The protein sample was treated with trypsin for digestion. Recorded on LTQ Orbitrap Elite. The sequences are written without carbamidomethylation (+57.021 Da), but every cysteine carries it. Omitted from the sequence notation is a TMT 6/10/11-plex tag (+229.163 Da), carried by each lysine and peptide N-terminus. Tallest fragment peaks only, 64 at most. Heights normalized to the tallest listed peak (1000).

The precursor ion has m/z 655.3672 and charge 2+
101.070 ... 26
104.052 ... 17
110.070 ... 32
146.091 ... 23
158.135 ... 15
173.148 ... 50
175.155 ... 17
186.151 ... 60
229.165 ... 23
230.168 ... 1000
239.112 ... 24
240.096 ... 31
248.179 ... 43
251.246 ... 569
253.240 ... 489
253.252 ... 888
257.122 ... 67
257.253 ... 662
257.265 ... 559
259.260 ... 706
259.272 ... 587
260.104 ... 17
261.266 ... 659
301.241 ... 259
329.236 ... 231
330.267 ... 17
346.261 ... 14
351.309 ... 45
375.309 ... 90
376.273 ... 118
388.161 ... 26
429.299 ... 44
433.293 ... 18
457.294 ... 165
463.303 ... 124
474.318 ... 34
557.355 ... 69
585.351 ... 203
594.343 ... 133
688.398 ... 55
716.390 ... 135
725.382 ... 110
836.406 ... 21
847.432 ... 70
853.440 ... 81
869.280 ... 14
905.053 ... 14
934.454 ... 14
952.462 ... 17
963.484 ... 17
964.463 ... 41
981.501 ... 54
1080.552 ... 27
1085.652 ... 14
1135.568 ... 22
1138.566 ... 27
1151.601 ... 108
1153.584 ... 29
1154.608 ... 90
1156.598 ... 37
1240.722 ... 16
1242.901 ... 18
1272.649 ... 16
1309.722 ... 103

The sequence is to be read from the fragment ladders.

Precursor m/z 655.3672, charge 2+, neutral mass 1308.720 Da.

y ladder (C-terminus first), start = water + proton (19.018):
y1 376.273: +357.255 = K(+229.16)
y2 463.303: +87.030 = S
y3 594.343: +131.040 = M
y4 725.382: +131.039 = M
y5 853.440: +128.058 = Q
y6 981.501: +128.061 = Q
What is left from the last y ion to MH+: 328.23 = V with the terminal +229.16

The b series goes from the N-terminus, and its starting value is a proton (1.007):
b1 329.236: +328.229 = V with the terminal +229.16
b2 457.294: +128.058 = Q
b3 585.351: +128.057 = Q
b4 716.390: +131.039 = M
b5 847.432: +131.042 = M
b6 934.454: +87.022 = S
From the final b ion to the full peptide (MH+, water subtracted): 357.26 = K(+229.16)

The peptide assignment is VQQMMSK, for which the calculated mass is 1308.730 Da.

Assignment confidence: 0.99
What each peak is:
mz,ion
230.168,whole tag
301.241,a1
329.236,b1
585.351,b3
457.294,b2
716.390,b4
594.343,y3
463.303,y2
376.273,y1
725.382,y4
1309.722,p
853.440,y5
847.432,b5
557.355,a3
688.398,a4
981.501,y6
429.299,a2
964.463,y6-NH3
388.161,internal-QQM
101.070,imm Q
836.406,y5-NH3
104.052,imm M
963.484,y6-H2O
934.454,b6